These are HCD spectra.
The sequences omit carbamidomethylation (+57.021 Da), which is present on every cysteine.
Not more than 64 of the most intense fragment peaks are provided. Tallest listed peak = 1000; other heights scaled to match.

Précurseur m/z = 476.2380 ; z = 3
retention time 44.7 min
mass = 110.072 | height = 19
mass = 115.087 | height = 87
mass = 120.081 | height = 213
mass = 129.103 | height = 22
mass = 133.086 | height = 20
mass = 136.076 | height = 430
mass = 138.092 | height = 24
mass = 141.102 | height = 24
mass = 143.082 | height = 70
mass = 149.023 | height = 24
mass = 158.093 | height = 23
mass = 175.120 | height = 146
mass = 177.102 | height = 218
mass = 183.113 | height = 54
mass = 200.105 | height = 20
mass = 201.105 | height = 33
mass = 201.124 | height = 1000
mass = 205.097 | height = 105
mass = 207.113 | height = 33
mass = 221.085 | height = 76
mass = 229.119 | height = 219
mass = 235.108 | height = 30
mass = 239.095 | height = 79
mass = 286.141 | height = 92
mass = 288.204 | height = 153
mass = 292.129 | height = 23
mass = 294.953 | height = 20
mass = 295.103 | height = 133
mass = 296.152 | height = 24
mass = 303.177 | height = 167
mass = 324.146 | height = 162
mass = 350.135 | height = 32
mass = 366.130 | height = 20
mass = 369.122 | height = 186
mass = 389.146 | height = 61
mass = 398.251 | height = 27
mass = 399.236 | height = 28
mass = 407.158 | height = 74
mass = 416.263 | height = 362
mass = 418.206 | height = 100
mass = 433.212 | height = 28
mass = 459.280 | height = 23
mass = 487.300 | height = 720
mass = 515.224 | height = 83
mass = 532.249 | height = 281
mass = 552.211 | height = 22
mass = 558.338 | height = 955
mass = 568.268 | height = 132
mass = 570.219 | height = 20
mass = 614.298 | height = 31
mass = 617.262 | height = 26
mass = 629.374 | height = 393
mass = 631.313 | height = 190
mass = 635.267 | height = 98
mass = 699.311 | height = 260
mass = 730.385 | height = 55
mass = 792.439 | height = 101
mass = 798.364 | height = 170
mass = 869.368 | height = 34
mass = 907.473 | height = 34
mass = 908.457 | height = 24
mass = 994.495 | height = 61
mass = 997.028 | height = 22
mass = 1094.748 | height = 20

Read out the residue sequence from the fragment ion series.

The precursor at m/z 476.2380 with charge 3+ has a neutral mass of 1425.692 Da.

y series, C-terminal residue first, counted from water plus a proton (19.018):
y1 175.120: +156.102 = R
y2 288.204: +113.084 = L/I
y3 416.263: +128.059 = Q
y4 487.300: +71.037 = A
y5 558.338: +71.038 = A
y6 629.374: +71.036 = A
y7 792.439: +163.065 = Y
y8 907.473: +115.034 = D
y9 994.495: +87.022 = S
MH+ exceeds the last y ion by 432.20, corresponding to residues left unassigned

The b ions, taken from the N-terminus, build up from a proton (1.007):
b2 229.119: +228.112 = maybe D + L/I, or E + V, or M + P; order not shown
b3 286.141: +57.022 = G
b4 433.212: +147.071 = F
b6 635.267: +202.055 = maybe D + S; order not shown
b8 869.368: +234.101 = maybe A + Y, or F + S, or H + P; order not shown

What the steps support is <228.112>GFSDYAAAQLR; they leave the rest open. I and L are not distinguished.

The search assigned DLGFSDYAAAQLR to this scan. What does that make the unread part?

Gap 228.112 -> DL (228.111)
Whole peptide: calculated 1425.689 Da, measured 1425.692.

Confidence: 0.99
Peak labels: 175.120 = y(1), 288.204 = y(2), 416.263 = y(3), 487.300 = y(4), 558.338 = y(5), 629.374 = y(6), 792.439 = y(7), 907.473 = y(8), 994.495 = y(9), 229.119 = b(2), 286.141 = b(3), 433.212 = b(4), 635.267 = b(6), 869.368 = b(8), 158.093 = y(1)-NH3, 398.251 = y(3)-H2O, 399.236 = y(3)-NH3, 617.262 = b(6)-H2O, 201.124 = a(2), 115.087 = int(AA-CO), 143.082 = int(AA), 177.102 = int(GF-CO), 200.105 = int(AQ), 205.097 = int(GF), 207.113 = int(FS-CO), 235.108 = int(FS), 292.129 = int(GFS), 350.135 = int(FSD), 366.130 = int(SDY), 407.158 = int(GFSD), 120.081 = imm F, 136.076 = imm Y